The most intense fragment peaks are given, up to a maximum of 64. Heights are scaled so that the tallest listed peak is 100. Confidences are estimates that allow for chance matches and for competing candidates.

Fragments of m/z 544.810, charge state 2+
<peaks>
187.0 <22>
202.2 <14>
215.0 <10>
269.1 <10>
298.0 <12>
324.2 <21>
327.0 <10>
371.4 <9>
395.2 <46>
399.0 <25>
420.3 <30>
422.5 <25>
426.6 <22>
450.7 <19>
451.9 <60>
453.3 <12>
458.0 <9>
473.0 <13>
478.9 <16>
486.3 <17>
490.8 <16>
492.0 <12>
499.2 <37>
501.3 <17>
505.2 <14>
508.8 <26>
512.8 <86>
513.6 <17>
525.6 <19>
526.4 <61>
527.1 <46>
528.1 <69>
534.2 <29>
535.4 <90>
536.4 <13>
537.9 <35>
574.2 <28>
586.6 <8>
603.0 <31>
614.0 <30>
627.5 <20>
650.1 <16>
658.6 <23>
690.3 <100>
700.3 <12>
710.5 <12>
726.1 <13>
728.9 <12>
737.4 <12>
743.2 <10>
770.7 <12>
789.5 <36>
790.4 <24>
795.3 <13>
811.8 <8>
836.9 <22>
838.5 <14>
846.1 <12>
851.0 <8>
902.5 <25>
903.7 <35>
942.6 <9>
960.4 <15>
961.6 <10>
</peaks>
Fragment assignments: 486.3 -> y5 | 690.3 -> y7 +GM[Oxidation] | 789.5 -> y8 +V | 395.2 -> y8++ | 902.5 -> y9 +L | 451.9 -> y9++ | 501.3 -> y10++ +V | 187.0 -> b2 +SV | 399.0 -> b4 +LV | 942.6 -> b10 | 535.4 -> precursor-H2O++
Best hit: SVLVGM[Oxidation]KPGGK, probability 0.98
Modified residues: oxidation on M6
Calculated mass: 1087.6060 Da
Explained intensity: 29%
Bond coverage: 6 of 10
Protein: peptidylprolyl isomerase (KP509_03G097800, A0A8T2VA49)

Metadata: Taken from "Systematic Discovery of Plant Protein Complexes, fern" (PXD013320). Derived from Ceratopteris richardii. The sample: run type: fraction series; material: frond extract; extract: native extract, size exclusion chromatography. The digesting enzyme was trypsin. Which instrument? Orbitrap Fusion. Fragment masses are of low resolution, good to about 0.5 m/z.